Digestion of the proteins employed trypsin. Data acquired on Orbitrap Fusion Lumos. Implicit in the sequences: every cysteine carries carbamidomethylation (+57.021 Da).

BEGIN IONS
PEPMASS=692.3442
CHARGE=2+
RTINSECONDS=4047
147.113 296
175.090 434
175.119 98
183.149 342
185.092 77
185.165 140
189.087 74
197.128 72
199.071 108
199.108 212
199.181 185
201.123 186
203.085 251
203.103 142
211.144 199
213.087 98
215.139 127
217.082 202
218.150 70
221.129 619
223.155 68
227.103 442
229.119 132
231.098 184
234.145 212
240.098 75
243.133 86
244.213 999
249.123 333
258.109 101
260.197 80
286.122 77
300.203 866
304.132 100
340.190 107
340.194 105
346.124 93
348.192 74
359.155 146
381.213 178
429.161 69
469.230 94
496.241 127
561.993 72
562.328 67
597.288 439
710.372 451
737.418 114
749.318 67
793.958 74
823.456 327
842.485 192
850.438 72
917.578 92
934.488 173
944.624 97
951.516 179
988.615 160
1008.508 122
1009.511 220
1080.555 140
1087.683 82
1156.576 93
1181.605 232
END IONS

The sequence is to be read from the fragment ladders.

The precursor has m/z 692.3442 and charge 2+, which gives a neutral mass of 1382.674 Da.

Series: y; read from: C-terminus; start: water plus a proton (19.018):
y1 147.113: +128.095 = K
y2 234.145: +87.032 = S
y3 381.213: +147.068 = F
y4 496.241: +115.028 = D
y5 597.288: +101.047 = T
y6 710.372: +113.084 = L/I
y7 823.456: +113.084 = L/I
y8 951.516: +128.060 = Q
y9 1080.555: +129.039 = E
y10 1181.605: +101.050 = T
Taking the last y ion from MH+ leaves 202.08 = possibly A + M, or D + S, or T + T

b ions, from the N-terminus, starting at a proton (1.007):
b2 203.085: +202.078 = possibly A + M, or D + S, or T + T
b3 304.132: +101.047 = T

The steps fix (202.078 Da)TEQLLTDFSK, where a mass stands for residues that they leave open. L is written for L/I.

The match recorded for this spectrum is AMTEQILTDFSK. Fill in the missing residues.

The gap of 202.078 is AM, calculated 202.078.
The whole peptide comes to 1382.675 Da, against 1382.674 measured.

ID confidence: 99%
Fragment annotation:
  147.113 y(1)
  175.090 a(2)
  203.085 b(2)
  234.145 y(2)
  286.122 b(3)-H2O
  304.132 b(3)
  359.155 int. TEQ
  381.213 y(3)
  496.241 y(4)
  597.288 y(5)
  710.372 y(6)
  823.456 y(7)
  934.488 y(8)-NH3
  951.516 y(8)
  1080.555 y(9)
  1181.605 y(10)